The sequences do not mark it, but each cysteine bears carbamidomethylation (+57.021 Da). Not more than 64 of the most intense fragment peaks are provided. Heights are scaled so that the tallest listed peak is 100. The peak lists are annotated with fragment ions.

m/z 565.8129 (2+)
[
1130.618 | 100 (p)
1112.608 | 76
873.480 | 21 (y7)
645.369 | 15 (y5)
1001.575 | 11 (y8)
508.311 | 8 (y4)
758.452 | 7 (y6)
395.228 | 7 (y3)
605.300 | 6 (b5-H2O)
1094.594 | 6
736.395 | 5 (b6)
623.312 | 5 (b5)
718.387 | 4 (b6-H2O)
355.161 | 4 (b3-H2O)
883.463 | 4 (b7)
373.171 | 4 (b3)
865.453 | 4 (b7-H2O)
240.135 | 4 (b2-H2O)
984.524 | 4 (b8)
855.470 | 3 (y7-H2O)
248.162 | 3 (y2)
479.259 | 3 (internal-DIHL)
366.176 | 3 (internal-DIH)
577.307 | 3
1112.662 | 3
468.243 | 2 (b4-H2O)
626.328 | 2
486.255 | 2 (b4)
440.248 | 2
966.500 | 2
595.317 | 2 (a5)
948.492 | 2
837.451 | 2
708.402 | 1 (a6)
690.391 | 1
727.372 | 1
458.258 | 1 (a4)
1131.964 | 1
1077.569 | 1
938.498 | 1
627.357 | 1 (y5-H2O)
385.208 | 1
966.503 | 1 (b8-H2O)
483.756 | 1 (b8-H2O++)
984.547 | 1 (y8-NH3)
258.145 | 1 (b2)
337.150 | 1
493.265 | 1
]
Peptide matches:
1) EKDIHLFTK - 99%
Modified residues: none; Chemical formula: C52H83N13O15; Theoretical neutral mass: 1129.6132 Da; Matched intensity: 69%; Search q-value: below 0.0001; Protein's organism: Akkermansia muciniphila; Neutral mass: 1129.611 Da; Residues the ladder does not order: none

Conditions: Sample species: Akkermansia muciniphila ATCC BAA-835. Recorded for this sample: strain: ATCC BAA-835; treatment: monoculture; medium: BHI base medium; material: cell pellet; time: 24 h. Proteins were subjected to digestion with trypsin. The instrument used was timsTOF Pro.